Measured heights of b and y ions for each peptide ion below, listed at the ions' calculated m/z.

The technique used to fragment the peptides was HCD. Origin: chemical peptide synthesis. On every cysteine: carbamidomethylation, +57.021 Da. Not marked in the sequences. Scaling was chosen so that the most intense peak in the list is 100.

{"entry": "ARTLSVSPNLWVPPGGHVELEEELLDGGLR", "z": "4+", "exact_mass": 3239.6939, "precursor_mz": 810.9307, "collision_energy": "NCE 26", "MZ": [958.989, 1008.523, 520.298, 613.338, 1039.589, 715.410, 662.872, 926.505, 402.246, 910.463, 517.273, 630.357, 1324.737, 1225.669, 628.378, 1101.563, 463.756, 639.662, 743.441, 872.484, 1001.526, 175.119, 842.771, 1372.695, 861.936, 442.277, 999.531, 1130.569, 345.224, 833.426, 833.427, 1243.653, 1158.105, 529.309, 1471.764, 672.685, 315.682, 1819.918, 711.399, 406.735], "relInt": [100, 13, 13, 13, 13, 8, 7, 7, 7, 6, 6, 5, 5, 4, 4, 4, 3, 3, 2, 1, 1, 1, 1, 1, 1, 1, 1, 1, 1, 1, 1, 1, 1, 1, 1, 1, 1, 1, 1, 1], "ann": ["y18^2", "y19^2", "b10^2", "b11^2", "b10", "b7", "b12^2", "b9", "y4", "y17^2", "y5", "y6", "b12", "b11", "b6", "y20^2", "b9^2", "y18^3", "y7", "y8", "y9", "y1", "y23^3", "y12", "y16^2", "b4", "b19^2", "y10", "y3", "y15^2", "b23^3", "y11", "y21^2", "b5", "y13", "y19^3", "y6^2", "y17", "b13^2", "b8^2"]}

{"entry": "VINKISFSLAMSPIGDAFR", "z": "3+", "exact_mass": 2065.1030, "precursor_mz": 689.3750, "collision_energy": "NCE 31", "MZ": [775.410, 862.442, 565.273, 388.208, 993.482, 678.357, 393.224, 889.514, 1073.635, 431.725, 213.160, 175.119, 1064.519, 1002.598, 537.321, 655.414, 568.382, 501.803, 327.203, 508.251, 445.261, 455.298, 322.187, 802.482, 646.358], "relInt": [100, 50, 32, 30, 23, 19, 17, 15, 13, 12, 11, 9, 9, 6, 6, 4, 4, 3, 3, 3, 2, 2, 1, 1, 1], "ann": ["y7", "y8", "y5", "y7^2", "y9", "y6", "y3", "b8", "b10", "y8^2", "b2", "y1", "y10", "b9", "b10^2", "b6", "b5", "b9^2", "b3", "y4", "b8^2", "b4", "y2", "b7", "b12^2"]}

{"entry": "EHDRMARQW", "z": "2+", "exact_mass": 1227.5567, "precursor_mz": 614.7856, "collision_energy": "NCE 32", "MZ": [550.264, 424.221, 448.711, 512.741, 481.735, 691.334, 267.109, 205.097], "relInt": [100, 82, 49, 36, 22, 22, 19, 19], "ann": ["y8^2", "y6^2", "b7^2", "b8^2", "y7^2", "y5", "b2", "y1"]}

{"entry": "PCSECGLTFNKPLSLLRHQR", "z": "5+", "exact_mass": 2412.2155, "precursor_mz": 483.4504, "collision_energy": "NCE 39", "MZ": [560.341, 175.119, 681.410, 624.388, 258.091, 455.272, 511.815, 474.165, 440.236, 345.123, 537.314, 754.944, 805.468, 303.178, 691.217, 909.538, 411.756, 355.214], "relInt": [100, 31, 26, 22, 18, 15, 12, 12, 11, 10, 7, 7, 6, 5, 4, 3, 3, 2], "ann": ["y9^2", "y1", "y11^2", "y10^2", "b2", "y7^2", "y8^2", "b4", "y3", "b3", "y13^3", "y12^2", "y13^2", "y2", "b6", "y7", "y6^2", "y5^2"]}

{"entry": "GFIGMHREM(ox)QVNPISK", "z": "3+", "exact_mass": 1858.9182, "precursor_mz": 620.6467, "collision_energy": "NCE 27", "MZ": [771.879, 147.113, 708.829, 828.421, 234.145, 205.097, 609.319, 743.369, 677.848, 757.356, 813.898, 444.282, 558.325, 857.414, 651.808, 318.181], "relInt": [100, 56, 47, 44, 29, 29, 21, 18, 18, 14, 10, 8, 8, 8, 7, 7], "ann": ["y13^2", "y1", "b12^2", "y14^2", "y2", "b2", "y10^2", "y12^2", "y11^2", "b13^2", "b14^2", "y4", "y5", "b15^2", "b11^2", "b3"]}

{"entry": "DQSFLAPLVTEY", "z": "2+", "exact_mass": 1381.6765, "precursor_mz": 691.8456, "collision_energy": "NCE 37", "MZ": [244.093, 182.081, 331.125, 662.314, 721.377, 412.171, 591.277, 311.124, 478.193, 759.367, 872.451, 511.240], "relInt": [100, 81, 39, 35, 22, 18, 13, 12, 11, 9, 7, 6], "ann": ["b2", "y1", "b3", "b6", "y6", "y3", "b5", "y2", "b4", "b7", "b8", "y4"]}

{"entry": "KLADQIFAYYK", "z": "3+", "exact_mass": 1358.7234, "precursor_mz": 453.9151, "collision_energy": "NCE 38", "MZ": [310.176, 147.113, 544.277, 473.239, 691.345, 556.309, 428.250, 313.223, 669.393, 242.186, 804.429], "relInt": [100, 56, 47, 40, 36, 33, 26, 24, 12, 9, 2], "ann": ["y2", "y1", "y4", "y3", "y5", "b5", "b4", "b3", "b6", "b2", "y6"]}

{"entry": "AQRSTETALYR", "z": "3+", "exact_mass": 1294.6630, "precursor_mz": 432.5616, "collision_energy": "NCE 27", "MZ": [451.266, 522.303, 623.351, 338.182, 673.326, 544.284, 548.791, 612.820, 175.119, 774.374, 845.411, 752.394, 387.691, 337.167, 356.204, 226.137, 200.103, 312.179, 443.236, 427.224, 261.655, 272.646, 423.209, 222.122, 940.473, 178.606, 853.441, 958.495], "relInt": [100, 84, 74, 55, 48, 26, 22, 20, 15, 14, 13, 11, 9, 7, 6, 5, 5, 5, 5, 5, 4, 4, 3, 1, 1, 1, 1, 1], "ann": ["y3", "y4", "y5", "y2", "b6", "b5", "y9^2", "y10^2", "y1", "b7", "b8", "y6", "b7^2", "b6^2", "b3", "y3^2", "b2", "y5^2", "b4", "y7^2", "y4^2", "b5^2", "b8^2", "b4^2", "y8", "b3^2", "y7", "b9"]}

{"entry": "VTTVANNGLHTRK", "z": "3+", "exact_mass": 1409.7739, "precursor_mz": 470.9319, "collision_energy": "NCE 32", "MZ": [505.778, 605.836, 541.320, 470.260, 656.360, 201.123, 555.312, 1010.549, 147.113, 825.469, 711.426, 413.238, 939.512], "relInt": [100, 83, 62, 51, 49, 48, 44, 37, 23, 18, 16, 15, 13], "ann": ["y9^2", "y11^2", "y4", "y8^2", "y12^2", "b2", "y10^2", "y9", "y1", "y7", "y6", "y7^2", "y8"]}

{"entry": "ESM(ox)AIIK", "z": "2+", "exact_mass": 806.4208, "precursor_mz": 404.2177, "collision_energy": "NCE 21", "MZ": [260.197, 147.113, 444.318, 373.281, 591.353, 296.180, 339.696, 678.385, 217.082, 435.154, 548.238, 364.117, 661.323], "relInt": [100, 74, 57, 34, 16, 16, 10, 7, 3, 3, 3, 1, 1], "ann": ["y2", "y1", "y4", "y3", "y5", "y5^2", "y6^2", "y6", "b2", "b4", "b5", "b3", "b6"]}

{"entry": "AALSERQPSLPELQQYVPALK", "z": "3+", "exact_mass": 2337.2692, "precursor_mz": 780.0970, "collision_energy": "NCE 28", "MZ": [1053.569, 428.287, 643.361, 818.477, 1285.715, 690.419, 946.536, 756.400, 940.485, 527.355, 1279.664, 1059.620, 1042.063, 147.113, 1392.748, 260.197, 470.746, 824.936, 640.336, 906.468, 628.341, 256.166, 1188.662, 143.081, 699.903, 1098.605, 696.878, 1520.807, 760.907, 331.234, 998.547, 527.288, 473.771, 530.313, 956.002, 575.814, 343.198, 427.230, 791.946, 934.025, 853.453, 378.704, 1398.799, 1485.831], "relInt": [100, 97, 66, 30, 29, 27, 22, 20, 19, 15, 14, 12, 11, 9, 9, 8, 8, 7, 7, 7, 6, 6, 5, 5, 5, 4, 4, 3, 3, 3, 3, 3, 2, 2, 2, 2, 2, 2, 2, 2, 1, 1, 1, 1], "ann": ["b10", "y4", "y11^2", "y7", "y11", "y6", "y8", "b7", "b9", "y5", "b12", "y9", "y18^2", "y1", "b13", "y2", "b9^2", "b15^2", "b12^2", "b16^2", "b6", "b3", "y10", "b2", "y12^2", "y19^2", "b13^2", "b14", "b14^2", "y3", "y17^2", "b10^2", "y8^2", "y9^2", "b17^2", "b11^2", "b4", "b8^2", "y14^2", "y16^2", "b8", "b7^2", "y12", "y13"]}

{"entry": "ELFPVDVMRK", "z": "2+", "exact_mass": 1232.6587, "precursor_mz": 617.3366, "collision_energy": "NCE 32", "MZ": [844.471, 422.739, 243.134, 496.273, 648.350, 747.418, 991.539, 533.323, 147.113, 434.254, 390.202, 487.255, 374.213, 303.214], "relInt": [100, 60, 42, 30, 24, 16, 16, 13, 4, 3, 3, 2, 2, 1], "ann": ["y7", "y7^2", "b2", "y8^2", "y5", "y6", "y8", "y4", "y1", "y3", "b3", "b4", "y6^2", "y2"]}

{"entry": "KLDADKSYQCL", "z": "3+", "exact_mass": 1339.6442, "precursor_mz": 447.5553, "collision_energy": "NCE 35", "MZ": [132.102, 543.277, 292.133, 525.267, 461.237, 357.213, 671.372, 428.250, 242.186, 758.404, 379.706, 1049.526], "relInt": [100, 53, 45, 39, 31, 22, 17, 14, 13, 7, 5, 4], "ann": ["y1", "b5", "y2", "b9^2", "b8^2", "b3", "b6", "b4", "b2", "b7", "b7^2", "b9"]}